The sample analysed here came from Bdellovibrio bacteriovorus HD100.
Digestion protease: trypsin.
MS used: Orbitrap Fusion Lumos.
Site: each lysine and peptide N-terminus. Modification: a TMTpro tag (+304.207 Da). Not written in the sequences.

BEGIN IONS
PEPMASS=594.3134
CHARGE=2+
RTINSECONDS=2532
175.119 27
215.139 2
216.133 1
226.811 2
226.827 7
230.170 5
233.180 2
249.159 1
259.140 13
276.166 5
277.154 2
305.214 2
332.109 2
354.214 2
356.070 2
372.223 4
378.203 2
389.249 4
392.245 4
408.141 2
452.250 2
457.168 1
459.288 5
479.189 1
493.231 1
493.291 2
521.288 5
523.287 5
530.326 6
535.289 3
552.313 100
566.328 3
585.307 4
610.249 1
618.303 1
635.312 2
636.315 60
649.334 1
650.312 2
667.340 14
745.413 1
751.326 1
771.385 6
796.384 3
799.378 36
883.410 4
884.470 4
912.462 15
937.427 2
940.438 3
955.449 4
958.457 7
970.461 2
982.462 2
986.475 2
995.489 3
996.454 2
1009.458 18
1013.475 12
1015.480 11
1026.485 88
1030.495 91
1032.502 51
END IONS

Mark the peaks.
175.119 is y(1), 215.139 is LT internal, 249.159 is YL-CO internal, 259.140 is y(2)-NH3, 276.166 is y(2), 277.154 is YL internal, 305.214 is tag ion, 372.223 is y(3)-NH3, 378.203 is YLT internal, 389.249 is y(3), 392.245 is b(1), 408.141 is EDY internal, 493.231 is DYLT internal, 493.291 is a(2), 521.288 is b(2), 535.289 is y(4)-NH3, 552.313 is y(4), 585.307 is precursor-H2O++, 618.303 is b(3)-H2O, 636.315 is b(3), 649.334 is y(5)-H2O, 650.312 is y(5)-NH3, 667.340 is y(5), 771.385 is a(4), 796.384 is y(6), 799.378 is b(4), 884.470 is a(5), 912.462 is b(5)

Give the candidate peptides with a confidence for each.
1) SEDYLTR (0.99)

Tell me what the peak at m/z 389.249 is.
The peak at m/z 389.249 is assigned to y(3), which represents the last 3 residues (LTR), charge 1+.